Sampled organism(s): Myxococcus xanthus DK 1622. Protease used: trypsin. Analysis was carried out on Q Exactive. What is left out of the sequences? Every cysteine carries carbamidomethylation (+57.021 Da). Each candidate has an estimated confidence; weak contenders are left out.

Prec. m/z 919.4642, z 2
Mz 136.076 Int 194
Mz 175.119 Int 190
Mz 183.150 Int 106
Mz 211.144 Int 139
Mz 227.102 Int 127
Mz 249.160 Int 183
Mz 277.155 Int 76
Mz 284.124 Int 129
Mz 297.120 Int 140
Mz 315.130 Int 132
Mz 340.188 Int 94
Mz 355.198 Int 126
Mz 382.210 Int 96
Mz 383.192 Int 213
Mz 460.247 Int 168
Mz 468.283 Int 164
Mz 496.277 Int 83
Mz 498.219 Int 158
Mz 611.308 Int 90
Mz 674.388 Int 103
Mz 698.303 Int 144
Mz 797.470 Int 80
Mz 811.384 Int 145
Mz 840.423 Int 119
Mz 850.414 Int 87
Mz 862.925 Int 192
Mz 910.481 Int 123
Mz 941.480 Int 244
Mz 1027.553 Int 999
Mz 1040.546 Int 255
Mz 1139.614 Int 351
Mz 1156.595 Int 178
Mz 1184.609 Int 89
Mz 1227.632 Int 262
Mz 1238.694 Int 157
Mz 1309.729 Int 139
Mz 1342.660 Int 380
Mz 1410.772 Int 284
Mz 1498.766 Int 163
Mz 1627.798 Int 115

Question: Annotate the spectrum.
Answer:
| m/z | ion |
|---|---|
| 175.119 | y1 |
| 460.247 | y4 |
| 674.388 | y6 |
| 1027.553 | y9 |
| 1156.595 | y10 |
| 1227.632 | y11 |
| 1342.660 | y12 |
| 1498.766 | y14 |
| 1627.798 | y15 |
| 862.925 | y16^2 |
| 211.144 | b2 |
| 340.188 | b3 |
| 496.277 | b5 |
| 611.308 | b6 |
| 811.384 | b8 |
| 183.150 | a2 |
| 468.283 | a5 |
| 227.102 | PE internal |
| 284.124 | PEG internal |
| 383.192 | PEGV internal |
| 498.219 | PEGVD internal |

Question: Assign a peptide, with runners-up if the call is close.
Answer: LPEGVDAEPQQTIGVER
Assignment confidence: almost certain, 99%

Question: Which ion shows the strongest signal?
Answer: The ion observed at m/z 1027.553 is y9. It represents the last 9 residues (PQQTIGVER), charge 1+.